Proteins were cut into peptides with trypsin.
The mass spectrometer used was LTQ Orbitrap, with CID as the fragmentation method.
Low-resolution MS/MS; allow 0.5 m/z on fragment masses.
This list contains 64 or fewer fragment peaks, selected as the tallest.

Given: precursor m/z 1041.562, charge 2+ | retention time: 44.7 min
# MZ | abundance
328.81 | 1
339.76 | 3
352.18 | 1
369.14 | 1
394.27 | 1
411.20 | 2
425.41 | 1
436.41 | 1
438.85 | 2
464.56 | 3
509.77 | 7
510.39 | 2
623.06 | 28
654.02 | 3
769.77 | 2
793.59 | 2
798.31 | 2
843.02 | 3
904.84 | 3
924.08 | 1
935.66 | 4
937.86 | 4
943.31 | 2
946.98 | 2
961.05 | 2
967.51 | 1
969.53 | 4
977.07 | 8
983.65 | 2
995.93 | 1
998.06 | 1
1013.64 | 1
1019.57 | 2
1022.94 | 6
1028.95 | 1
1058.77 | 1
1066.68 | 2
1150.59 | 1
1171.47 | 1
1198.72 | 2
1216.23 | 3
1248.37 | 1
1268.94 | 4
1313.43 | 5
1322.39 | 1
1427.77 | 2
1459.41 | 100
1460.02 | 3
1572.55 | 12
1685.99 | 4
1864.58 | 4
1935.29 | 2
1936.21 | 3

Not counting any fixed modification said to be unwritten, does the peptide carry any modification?
No modification to report.

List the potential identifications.
IVALLIPGEYEDDPPELAK (0.99)

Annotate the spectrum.
510.39 = b5, 623.06 = b6, 654.02 = y6, 935.66 = y17²⁺, 1198.72 = b11, 1313.43 = b12, 1459.41 = y13, 1572.55 = y14, 1864.58 = b17

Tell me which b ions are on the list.
b5, b6, b11, b12 and b17.